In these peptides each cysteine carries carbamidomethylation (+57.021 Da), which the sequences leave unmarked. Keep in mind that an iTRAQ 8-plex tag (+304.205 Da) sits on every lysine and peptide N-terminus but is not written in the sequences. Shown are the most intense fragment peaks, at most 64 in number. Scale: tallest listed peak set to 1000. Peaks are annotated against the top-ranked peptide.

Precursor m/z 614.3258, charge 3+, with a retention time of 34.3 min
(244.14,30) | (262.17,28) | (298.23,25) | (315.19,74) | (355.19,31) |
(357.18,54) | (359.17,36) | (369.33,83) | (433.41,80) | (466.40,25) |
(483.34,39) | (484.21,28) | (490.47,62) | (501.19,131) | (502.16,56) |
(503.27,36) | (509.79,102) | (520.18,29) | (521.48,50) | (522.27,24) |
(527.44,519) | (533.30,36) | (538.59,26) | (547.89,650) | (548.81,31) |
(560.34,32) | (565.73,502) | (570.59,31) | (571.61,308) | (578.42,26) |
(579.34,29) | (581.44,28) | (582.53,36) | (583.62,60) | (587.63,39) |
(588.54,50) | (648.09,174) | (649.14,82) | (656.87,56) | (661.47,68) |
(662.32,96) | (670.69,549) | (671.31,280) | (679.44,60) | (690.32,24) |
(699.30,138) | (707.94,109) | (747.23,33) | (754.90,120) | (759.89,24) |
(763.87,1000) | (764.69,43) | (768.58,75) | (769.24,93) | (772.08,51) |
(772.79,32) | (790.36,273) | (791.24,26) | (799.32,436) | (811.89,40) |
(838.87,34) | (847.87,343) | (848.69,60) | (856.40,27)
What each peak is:
- y2, 244.14
- y3, 315.19
- y5, 501.19
- y6, 648.09
- y7, 747.23
- b1++, 369.33
- b2++, 433.41
- b4++, 547.89
- b6++, 670.69
- b7++, 699.30
- b8++, 763.87
- b9++, 799.32
- b10++, 847.87
- b8-H2O++, 754.90
- b9-H2O++, 790.36
- b6-H2O++ or b6-NH3++, 662.32
- y5 iso1, 502.16
- y6 iso1, 649.14
Putative peptide: KQNDVFGEAD(-18.01)Q
Estimated confidence: 75%
Other candidates: KQNDVFGE(-18.01)ADQ, 10%; something else, 15%
From protein: Rab GDP dissociation inhibitor alpha (Gdi1, P50398)
Position in protein: 437-447

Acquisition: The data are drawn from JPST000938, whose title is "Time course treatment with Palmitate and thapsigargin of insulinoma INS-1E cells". The sample was prepared from Rattus rattus. Sample conditions: material: INS-1E insulinoma cells; strain: INS-1E. For digestion, trypsin was used. Fragmentation was carried out by CID, with LTQ Orbitrap Velos as the instrument. Expect fragment mass errors of up to 0.5 m/z.